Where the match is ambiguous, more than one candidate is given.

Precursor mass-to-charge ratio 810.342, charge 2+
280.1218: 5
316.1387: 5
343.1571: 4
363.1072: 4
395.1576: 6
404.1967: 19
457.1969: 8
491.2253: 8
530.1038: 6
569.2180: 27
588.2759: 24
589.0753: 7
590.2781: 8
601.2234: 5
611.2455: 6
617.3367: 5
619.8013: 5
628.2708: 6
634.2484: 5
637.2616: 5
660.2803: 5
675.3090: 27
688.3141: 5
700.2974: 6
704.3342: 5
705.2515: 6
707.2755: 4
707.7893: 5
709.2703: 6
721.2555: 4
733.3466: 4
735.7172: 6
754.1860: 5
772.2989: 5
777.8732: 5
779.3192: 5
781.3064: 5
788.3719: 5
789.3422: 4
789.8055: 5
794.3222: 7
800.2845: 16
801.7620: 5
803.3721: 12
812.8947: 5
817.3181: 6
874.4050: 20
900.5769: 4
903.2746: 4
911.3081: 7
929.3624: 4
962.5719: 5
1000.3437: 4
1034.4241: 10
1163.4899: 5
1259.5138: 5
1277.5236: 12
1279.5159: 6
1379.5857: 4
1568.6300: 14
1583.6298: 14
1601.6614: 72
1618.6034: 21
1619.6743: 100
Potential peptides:
* QDVNEC[+57.0215]AQSPSPC[+57.0215]K, 99%
PTMs: carbamidomethylation on C6 and carbamidomethylation on C13 | Calculated monoisotopic mass: 1618.6716 Da | Intensity explained: 46% | Cleavages seen: 9 of 13 | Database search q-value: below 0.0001 | Stretches of unproven order: Q1-V3, P12-K14
Marked peaks: 404.1967: y3 | 491.2253: y4 | 588.2759: y5 | 675.3090: y6 | 803.3721: y7 | 874.4050: y8 | 1034.4241: y9 | 1163.4899: y10 | 1277.5236: y11 | 343.1571: b3 | 457.1969: b4 | 817.3181: b7 | 1259.5138: y11-H2O | 569.2180: b5-NH3 | 800.2845: b7-NH3 | 1619.6743: p

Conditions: Proteolysis: trypsin. Instrument for these spectra: timsTOF Pro.